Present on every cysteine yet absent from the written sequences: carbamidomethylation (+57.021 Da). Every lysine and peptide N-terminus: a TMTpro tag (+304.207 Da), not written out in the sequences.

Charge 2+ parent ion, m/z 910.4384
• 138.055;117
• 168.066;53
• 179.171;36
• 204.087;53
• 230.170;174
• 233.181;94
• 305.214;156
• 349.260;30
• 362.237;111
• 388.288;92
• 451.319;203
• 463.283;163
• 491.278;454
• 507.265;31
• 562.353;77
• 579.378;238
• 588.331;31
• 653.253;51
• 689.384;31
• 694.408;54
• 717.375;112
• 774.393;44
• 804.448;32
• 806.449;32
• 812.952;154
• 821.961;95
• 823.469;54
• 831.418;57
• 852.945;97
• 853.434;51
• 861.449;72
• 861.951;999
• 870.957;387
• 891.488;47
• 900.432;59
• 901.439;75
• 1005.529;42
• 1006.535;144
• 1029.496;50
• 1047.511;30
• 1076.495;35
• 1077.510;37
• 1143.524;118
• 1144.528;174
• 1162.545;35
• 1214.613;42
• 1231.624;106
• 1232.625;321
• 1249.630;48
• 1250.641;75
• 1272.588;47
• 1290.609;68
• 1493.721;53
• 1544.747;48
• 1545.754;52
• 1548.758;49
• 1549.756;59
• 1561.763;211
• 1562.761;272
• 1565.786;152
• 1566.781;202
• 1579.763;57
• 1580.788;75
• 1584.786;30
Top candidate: GEPEGGS(+79.97)QDQK
Estimated confidence: near certain, 99%
Elemental formula: C60[13C]14H121N16[15N]4O30P; Calculated mass: 1818.8646 Da; Precursor mass error: -1.3 ppm; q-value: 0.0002; Protein: Mediator of DNA damage checkpoint protein 1 (MDC1, Q14676); Location: 949-959; Species: Homo sapiens; Residues whose order the peaks leave open: S7-Q8
Fragment matches: {"451.319": "y1", "579.378": "y2", "694.408": "y3", "362.237": "b1", "491.278": "b2", "588.331": "b3", "717.375": "b4", "774.393": "b5", "831.418": "b6", "562.353": "y2-17", "804.448": "y4-18", "891.488": "y5-98", "1005.529": "y7-98", "1231.624": "y9-98", "900.432": "b7-98", "1143.524": "b9-98", "463.283": "a2", "861.449": "precursor-98(2+)", "901.439": "precursor-18(2+)", "305.214": "whole tag"}

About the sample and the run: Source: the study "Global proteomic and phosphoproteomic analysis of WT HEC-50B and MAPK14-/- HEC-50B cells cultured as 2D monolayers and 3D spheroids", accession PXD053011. Biological source: Homo sapiens. The study asks how 3D spheroid culture, which mimics malignant peritoneal effusion, changes the proteome and phosphoproteome of high grade endometrial carcinoma cells, and whether the kinase MAPK14 (p38a) is needed for these changes. Wild type and MAPK14 knockout HEC-50B cells were grown as 2D monolayers or 3D spheroids for 12 days in biological triplicate, then TMTpro 16plex labelled and pooled. These runs are the phosphopeptide-enriched fractions of the pooled plex. Sample conditions: strain: HEC-50B; material: cells; time: 12 days culture; extract: phosphopeptides (Fe-NTA enrichment); mixed conditions: wild type and MAPK14 knockout, 2D monolayer and 3D spheroid; fraction: 4. Protease: trypsin. MS/MS on Orbitrap Exploris 480, fragmentation by HCD.